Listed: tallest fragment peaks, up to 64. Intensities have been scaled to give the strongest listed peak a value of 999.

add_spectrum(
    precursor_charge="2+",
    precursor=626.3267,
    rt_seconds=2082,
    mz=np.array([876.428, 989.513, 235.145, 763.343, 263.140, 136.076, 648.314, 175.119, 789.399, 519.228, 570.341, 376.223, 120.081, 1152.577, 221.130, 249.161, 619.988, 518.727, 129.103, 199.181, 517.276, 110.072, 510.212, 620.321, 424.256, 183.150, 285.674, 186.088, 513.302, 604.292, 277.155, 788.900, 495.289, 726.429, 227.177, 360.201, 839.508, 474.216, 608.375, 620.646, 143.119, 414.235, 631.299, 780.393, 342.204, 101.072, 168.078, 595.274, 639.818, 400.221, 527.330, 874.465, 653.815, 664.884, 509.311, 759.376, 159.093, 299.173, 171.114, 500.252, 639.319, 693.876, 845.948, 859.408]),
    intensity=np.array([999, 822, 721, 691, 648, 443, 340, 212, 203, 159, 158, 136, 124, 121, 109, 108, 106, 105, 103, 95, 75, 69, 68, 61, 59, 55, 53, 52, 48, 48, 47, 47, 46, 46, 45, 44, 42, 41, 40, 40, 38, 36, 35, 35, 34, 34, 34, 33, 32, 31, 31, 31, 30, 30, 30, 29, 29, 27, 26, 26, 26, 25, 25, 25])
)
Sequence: VYILDMNLDR
Estimated probability: 0.99
Modifications: none; Matched intensity: 68%; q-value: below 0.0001; Protein: Alanine dehydrogenase (ald, Q72EK7); Species: Nitratidesulfovibrio vulgaris; Observed mass: 1250.639 Da; Residues the ladder does not order: N7-D9
Matched peaks: 136.076 immonium Y, 175.119 y1, 199.181 IL-CO internal, 227.177 IL internal, 235.145 a2, 249.161 YI-CO internal, 263.140 b2, 277.155 YI internal, 342.204 ILD internal, 376.223 b3, 500.252 y4-NH3, 517.276 y4, 648.314 y5, 763.343 y6, 859.408 y7-NH3, 876.428 y7, 989.513 y8, 1152.577 y9

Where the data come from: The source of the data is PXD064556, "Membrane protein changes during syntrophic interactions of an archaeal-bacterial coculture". Species listed for the study: Nitratidesulfovibrio vulgaris str. Hildenborough and Methanococcus maripaludis S2. Stationary-phase cells pelleted, washed, sonicated in Tris; 100 µg protein reduced, alkylated and trypsin-digested by protein aggregation capture; peptides analysed by EASY nanoLC1000 with Orbitrap Exploris 480 MS/MS, label-free. The enzyme used for digestion was trypsin. Spectra were recorded on Orbitrap Exploris 480 using HCD fragmentation.